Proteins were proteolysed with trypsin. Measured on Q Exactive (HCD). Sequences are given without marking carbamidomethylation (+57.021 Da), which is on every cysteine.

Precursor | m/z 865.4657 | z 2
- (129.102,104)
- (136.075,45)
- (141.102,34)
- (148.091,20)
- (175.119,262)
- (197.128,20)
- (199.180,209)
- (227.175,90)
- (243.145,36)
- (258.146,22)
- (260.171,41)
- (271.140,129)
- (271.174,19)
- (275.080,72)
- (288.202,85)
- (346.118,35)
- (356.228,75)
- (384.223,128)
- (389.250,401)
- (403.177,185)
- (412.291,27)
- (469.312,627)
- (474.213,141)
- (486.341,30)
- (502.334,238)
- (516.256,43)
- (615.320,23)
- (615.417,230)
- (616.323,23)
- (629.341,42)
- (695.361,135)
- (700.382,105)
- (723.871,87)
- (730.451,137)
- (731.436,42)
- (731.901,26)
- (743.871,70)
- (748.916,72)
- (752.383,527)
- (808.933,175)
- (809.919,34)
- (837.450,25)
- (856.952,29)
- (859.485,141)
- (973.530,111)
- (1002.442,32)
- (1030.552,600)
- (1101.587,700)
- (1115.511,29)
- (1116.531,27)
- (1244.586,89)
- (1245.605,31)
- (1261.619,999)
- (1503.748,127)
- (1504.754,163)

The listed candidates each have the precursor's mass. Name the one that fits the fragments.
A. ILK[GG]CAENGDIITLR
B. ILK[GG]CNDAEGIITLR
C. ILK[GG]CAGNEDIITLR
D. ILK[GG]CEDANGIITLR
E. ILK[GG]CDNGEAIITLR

Answer: C

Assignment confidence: secure
Assigned peaks: 175.119 [y1], 199.180 [a2], 227.175 [b2], 271.174 [y2-17], 288.202 [y2], 356.228 [internal LK[GG]], 389.250 [y3], 403.177 [internal K[GG]C], 469.312 [b3], 474.213 [internal K[GG]CA], 502.334 [y4], 516.256 [internal LK[GG]C], 615.417 [y5], 629.341 [b4], 700.382 [b5], 730.451 [y6], 743.871 [y12-17^2], 752.383 [y12^2], 808.933 [y13^2], 856.952 [precursor-17^2], 859.485 [y7], 973.530 [y8], 1030.552 [y9], 1101.587 [y10], 1115.511 [b9], 1244.586 [y11-17], 1261.619 [y11], 1503.748 [y12], 1504.754 [y12 13C]